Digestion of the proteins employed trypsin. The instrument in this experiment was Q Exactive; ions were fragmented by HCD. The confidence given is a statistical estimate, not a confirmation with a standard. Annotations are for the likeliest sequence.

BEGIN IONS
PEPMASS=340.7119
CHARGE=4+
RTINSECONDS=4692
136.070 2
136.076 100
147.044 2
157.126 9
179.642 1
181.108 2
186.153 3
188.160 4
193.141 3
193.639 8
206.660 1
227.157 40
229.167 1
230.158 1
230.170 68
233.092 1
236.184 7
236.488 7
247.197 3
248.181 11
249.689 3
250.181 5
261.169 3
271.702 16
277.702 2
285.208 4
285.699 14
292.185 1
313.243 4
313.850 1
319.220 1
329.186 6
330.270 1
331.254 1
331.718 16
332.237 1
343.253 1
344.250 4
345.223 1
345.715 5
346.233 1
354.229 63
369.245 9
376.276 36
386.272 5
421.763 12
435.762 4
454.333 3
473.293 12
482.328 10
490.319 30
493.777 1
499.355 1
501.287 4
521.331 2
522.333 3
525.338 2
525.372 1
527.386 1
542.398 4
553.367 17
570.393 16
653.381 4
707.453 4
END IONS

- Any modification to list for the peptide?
  Yes, it carries a TMT 6/10/11-plex tag on the N-terminus and a TMT 6/10/11-plex tag on K7.

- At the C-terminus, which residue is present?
  The residue is lysine (K).

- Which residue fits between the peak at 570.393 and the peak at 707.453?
  The match is histidine (H): gap 137.060, residue mass 137.059.

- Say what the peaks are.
  136.08 is imm Y, 230.17 is cleaved tag, 354.23 is b4^2+, 376.28 is y1, 490.32 is y2, 553.37 is b3-17, 570.39 is b3, 285.70 is b3^2+, 473.29 is y2-17, 482.33 is b2-17, 193.64 is b1^2+, 236.49 is b4^3+, 250.18 is b2^2+, 345.72 is b4-17^2+, 386.27 is b1, 435.76 is b5^2+, 653.38 is y3, 542.40 is a3, 707.45 is b4, 499.36 is b2, 345.22 is b4-18^2+

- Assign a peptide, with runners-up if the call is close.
  [+229.1629]-RLAHYNK[+229.1629]
Certainty: 0.99

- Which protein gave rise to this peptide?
  Histone H2B type 3-B (H2BC26, Q8N257), residues 80 to 86; the same sequence is also encoded elsewhere (other genes: 14).

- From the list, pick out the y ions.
  y1, y2 and y3.

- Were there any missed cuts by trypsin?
  1 skipped, after R1.

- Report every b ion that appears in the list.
  b1, b2, b3, b4 and b5.